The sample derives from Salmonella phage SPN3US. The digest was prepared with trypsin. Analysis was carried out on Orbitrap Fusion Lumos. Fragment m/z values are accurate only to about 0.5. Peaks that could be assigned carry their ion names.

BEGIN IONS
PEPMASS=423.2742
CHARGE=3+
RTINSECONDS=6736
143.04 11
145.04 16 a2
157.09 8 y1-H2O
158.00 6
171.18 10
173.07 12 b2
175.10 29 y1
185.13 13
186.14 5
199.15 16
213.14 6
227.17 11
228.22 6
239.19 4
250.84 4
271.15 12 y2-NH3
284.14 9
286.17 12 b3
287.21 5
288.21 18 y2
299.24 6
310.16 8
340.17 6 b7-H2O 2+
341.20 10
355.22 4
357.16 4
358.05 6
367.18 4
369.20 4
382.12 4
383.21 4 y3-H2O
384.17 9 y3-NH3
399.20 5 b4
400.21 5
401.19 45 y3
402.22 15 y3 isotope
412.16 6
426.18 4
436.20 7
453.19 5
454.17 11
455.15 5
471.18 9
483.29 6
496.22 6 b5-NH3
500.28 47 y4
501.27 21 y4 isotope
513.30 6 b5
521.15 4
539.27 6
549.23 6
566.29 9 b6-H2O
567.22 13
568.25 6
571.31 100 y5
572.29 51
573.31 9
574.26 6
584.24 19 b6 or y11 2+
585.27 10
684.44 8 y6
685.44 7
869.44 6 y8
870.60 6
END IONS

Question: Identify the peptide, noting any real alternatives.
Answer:
#1 TALLNALAVLLR: 0.99

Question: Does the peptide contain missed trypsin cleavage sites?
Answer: Zero missed sites.

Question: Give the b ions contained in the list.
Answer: b2, b3, b4 and b5.